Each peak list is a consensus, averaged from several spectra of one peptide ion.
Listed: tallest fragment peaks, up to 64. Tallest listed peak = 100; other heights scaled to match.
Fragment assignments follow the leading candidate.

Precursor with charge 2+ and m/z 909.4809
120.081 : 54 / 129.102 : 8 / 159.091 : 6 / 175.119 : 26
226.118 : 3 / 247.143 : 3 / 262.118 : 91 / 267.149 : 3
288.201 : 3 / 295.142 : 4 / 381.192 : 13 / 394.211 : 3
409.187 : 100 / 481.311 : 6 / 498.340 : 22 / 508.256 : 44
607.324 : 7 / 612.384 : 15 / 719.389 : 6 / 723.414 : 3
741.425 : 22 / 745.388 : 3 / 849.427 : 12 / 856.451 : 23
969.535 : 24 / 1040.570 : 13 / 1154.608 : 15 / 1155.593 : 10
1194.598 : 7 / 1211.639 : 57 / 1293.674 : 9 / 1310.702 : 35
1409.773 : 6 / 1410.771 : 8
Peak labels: 120.081 [immonium F] | 175.119 [y1] | 247.143 [int FV] | 262.118 [b2] | 267.149 [int FF-CO] | 288.201 [y2] | 295.142 [int FF] | 381.192 [a3] | 394.211 [int FFV] | 409.187 [b3] | 481.311 [y4-NH3] | 498.340 [y4] | 508.256 [b4] | 607.324 [b5] | 612.384 [y5] | 723.414 [y6-H2O] | 741.425 [y6] | 849.427 [b8] | 856.451 [y7] | 969.535 [y8] | 1040.570 [y9] | 1154.608 [y10] | 1155.593 [y10 iso1] | 1211.639 [y11] | 1293.674 [y12-NH3] | 1310.702 [y12] | 1409.773 [y13] | 1410.771 [y13 iso1]
Proposed sequence: [Carbamyl]-AFFVVGNALDENPLIR
Probability: 0.99
Formula: C83H128N22O24; Theoretical neutral mass: 1816.9472 Da; Explained intensity: 95%; From protein: Uncharacterized transcriptional regulator YjhU (yjhU, P39356); Location: 216-231; Protein's organism: Escherichia coli; Stretches of unproven order: A1-F2, P13-L14

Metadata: The specimen is from Escherichia coli. Fragmentation mode: HCD.